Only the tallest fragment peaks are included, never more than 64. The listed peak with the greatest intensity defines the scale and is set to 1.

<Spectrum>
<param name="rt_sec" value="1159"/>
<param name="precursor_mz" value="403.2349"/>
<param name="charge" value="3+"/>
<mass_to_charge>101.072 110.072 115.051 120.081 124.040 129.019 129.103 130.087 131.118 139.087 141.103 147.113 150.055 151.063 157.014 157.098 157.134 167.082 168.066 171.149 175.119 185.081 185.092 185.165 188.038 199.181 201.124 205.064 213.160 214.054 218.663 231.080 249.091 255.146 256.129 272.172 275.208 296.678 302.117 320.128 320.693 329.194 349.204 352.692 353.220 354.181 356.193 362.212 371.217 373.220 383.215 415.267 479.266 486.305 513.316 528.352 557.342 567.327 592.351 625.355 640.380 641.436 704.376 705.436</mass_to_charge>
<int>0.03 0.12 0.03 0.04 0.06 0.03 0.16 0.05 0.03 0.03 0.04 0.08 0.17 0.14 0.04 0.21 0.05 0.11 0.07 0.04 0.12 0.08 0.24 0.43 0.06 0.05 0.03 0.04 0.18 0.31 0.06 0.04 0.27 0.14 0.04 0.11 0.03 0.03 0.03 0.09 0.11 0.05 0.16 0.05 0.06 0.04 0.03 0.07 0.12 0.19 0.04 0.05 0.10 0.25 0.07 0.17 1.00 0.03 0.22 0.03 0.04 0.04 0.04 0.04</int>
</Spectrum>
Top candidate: IQEVLK(gg)HAR [45%]
Ions assigned: y1 175.119, immonium H 110.072, y3 383.215, y4 625.355, immonium Q 101.072
Probably co-isolated: TM(ox)AITPR/2 at m/z 403.22, with b2 249.091, y2 272.172, b3 320.128, y3 373.220, y4 486.305, y5 557.342, y6 704.376

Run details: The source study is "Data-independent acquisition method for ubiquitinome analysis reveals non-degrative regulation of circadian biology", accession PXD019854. Sample species: Homo sapiens. Sample conditions: strain: U2OS; material: cells; treatment: MG132 (proteasome inhibitor); dose: 10 µM; time: 4 h; medium: DMEM with 10% fetal bovine serum; extract: diGly (K-ε-GG) antibody enrichment; fraction: pool P2. The sample was digested using trypsin. Peptides were fragmented with HCD and the spectra were recorded on Q Exactive.